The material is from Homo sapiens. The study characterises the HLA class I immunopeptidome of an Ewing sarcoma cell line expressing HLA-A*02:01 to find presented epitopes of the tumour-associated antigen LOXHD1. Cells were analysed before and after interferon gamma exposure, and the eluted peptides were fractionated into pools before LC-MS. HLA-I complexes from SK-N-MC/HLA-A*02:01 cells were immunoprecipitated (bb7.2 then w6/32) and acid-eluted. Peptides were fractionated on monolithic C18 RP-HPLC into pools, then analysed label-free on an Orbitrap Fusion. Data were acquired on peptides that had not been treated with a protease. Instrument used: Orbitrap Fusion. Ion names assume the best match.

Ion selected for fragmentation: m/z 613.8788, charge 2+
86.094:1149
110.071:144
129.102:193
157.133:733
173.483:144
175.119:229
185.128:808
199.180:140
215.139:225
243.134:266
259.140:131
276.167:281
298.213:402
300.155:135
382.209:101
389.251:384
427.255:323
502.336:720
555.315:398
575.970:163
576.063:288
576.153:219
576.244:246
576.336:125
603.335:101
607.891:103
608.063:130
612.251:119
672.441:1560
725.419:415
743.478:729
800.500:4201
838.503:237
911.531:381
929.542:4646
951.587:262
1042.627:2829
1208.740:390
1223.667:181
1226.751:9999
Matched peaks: 175.119: y1 +R, 276.167: y2 +T, 389.251: y3 +L, 502.336: y4 +L, 672.441: y6 +GI, 743.478: y7 +A, 800.500: y8 +G, 929.542: y9 +E, 1042.627: y10 +I, 185.128: b2 +AL, 298.213: b3 +I, 427.255: b4 +E, 555.315: b6 +GA, 725.419: b8 +GI, 838.503: b9 +L, 951.587: b10 +L, 259.140: y2-NH3, 911.531: y9-H2O, 157.133: a2, 1226.751: precursor, 215.139: internal-LT, 243.134: internal-IE, 300.155: internal-IEG, 86.094: imm. L/I
Best hit: ALIEGAGILLTR
Conf.: 0.99
Mass error: +3.0 ppm
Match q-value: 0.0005
Protein: Mitochondrial import inner membrane translocase subunit Tim17-A (TIMM17A, Q99595)
Position in protein: 124-135
Neutral mass: 1225.743 Da
Residues whose order the peaks leave open: A1-L2, G7-I8